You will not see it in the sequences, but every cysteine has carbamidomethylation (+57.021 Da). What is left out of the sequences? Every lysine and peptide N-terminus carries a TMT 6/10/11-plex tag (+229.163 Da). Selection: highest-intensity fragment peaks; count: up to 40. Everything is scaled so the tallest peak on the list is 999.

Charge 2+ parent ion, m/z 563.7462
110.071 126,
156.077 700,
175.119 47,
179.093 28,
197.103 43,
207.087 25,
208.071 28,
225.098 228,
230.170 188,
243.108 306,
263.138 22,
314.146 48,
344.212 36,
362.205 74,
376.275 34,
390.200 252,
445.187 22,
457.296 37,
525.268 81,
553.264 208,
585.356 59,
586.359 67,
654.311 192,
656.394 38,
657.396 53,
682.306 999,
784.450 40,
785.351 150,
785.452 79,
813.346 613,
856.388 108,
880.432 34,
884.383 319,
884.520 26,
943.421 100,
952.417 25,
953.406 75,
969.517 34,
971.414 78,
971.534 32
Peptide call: CYEMASH
Estimated confidence: 99%
Runners-up: none
PTMs: only the fixed ones
Formula: C44[13C]4H72N11[15N]O15S2
Mass error: -0.7 ppm
Intensity explained: 86%
Bond coverage: 6 of 6
Measured neutral mass: 1125.478 Da
Cleavage: one end was not made by the enzyme
Order not shown by the fragments: none
Annotated peaks:
110.071 126 [imm(H)],
156.077 700 [y_1+],
175.119 47 [?],
179.093 28 [?],
197.103 43 [?],
207.087 25 [?],
208.071 28 [?],
225.098 228 [y_2-H2O+],
230.170 188 [intact tag],
243.108 306 [y_2+],
263.138 22 [?],
314.146 48 [y_3+],
344.212 36 [?],
362.205 74 [a_1+],
376.275 34 [?],
390.200 252 [b_1+],
445.187 22 [y_4+],
457.296 37 [?],
525.268 81 [a_2+],
553.264 208 [b_2+],
585.356 59 [?],
586.359 67 [?],
654.311 192 [a_3+],
656.394 38 [?],
657.396 53 [?],
682.306 999 [b_3+],
784.450 40 [?],
785.351 150 [a_4+],
785.452 79 [?],
813.346 613 [b_4+],
856.388 108 [a_5+],
880.432 34 [?],
884.383 319 [b_5+],
884.520 26 [?],
943.421 100 [a_6+],
952.417 25 [?],
953.406 75 [b_6-H2O+],
969.517 34 [?],
971.414 78 [b_6+],
971.534 32 [?]

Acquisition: The sample was sourced from Mus musculus. Jejunal tissue lysed by bead-beating, trypsin digested, TMT 6-plex labelled, C18 nanoLC 120 min gradient, Orbitrap Fusion Lumos with MS2 and MS3 (SPS) acquisition. Sample conditions: material: jejunal tissue. Protease for the digest: trypsin. Instrument and fragmentation method: Orbitrap Fusion Lumos, HCD.